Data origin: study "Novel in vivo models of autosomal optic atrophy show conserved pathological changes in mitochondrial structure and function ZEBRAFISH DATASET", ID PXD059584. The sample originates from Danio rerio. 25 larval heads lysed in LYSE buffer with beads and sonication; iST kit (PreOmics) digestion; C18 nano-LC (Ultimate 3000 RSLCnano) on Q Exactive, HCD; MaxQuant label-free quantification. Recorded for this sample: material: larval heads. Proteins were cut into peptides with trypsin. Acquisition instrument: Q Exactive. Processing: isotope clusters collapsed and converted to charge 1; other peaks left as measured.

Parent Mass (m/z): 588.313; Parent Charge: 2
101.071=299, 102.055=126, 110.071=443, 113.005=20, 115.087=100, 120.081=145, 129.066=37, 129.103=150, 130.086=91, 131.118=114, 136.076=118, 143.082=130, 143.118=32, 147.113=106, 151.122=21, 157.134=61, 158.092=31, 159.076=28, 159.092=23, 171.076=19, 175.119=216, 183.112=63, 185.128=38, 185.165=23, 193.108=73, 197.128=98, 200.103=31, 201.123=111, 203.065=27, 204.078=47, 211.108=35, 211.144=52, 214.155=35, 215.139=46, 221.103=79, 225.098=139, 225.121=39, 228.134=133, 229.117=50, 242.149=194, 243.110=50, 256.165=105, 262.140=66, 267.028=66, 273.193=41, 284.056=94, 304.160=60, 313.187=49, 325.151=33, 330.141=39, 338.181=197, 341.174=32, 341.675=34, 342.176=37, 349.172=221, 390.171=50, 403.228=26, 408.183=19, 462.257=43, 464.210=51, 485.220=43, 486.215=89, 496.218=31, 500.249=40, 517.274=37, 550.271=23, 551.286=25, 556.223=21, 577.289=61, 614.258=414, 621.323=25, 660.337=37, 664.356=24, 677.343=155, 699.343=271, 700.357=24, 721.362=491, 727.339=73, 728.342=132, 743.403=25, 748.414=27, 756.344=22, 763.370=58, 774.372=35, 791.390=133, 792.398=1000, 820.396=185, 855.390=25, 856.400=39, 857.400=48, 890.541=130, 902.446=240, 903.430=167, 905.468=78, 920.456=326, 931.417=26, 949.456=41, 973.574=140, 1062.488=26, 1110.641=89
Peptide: AALQAGFNVER
Estimated confidence: 99%
Mods: none | Elemental formula: C51H82N16O16 | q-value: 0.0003 | Source protein: Vitellogenin 2 (vtg2, Q1MTC4) | Position in protein: 1282-1292 | Organism: Danio rerio | Measured neutral mass: 1174.611 Da | Peptide ends: one end was not made by the enzyme
Peak identities: 101.07 [immonium Q], 102.06 [immonium E], 115.09 [a2], 120.08 [immonium F], 143.08 [b2], 158.09 [y1-17], 175.12 [y1], 256.17 [b3], 304.16 [y2], 313.19 [internal ALQ], 403.23 [y3], 500.25 [y4-17], 517.27 [y4], 721.36 [y6], 792.40 [y7], 902.45 [y8-18], 903.43 [y8-17], 920.46 [y8]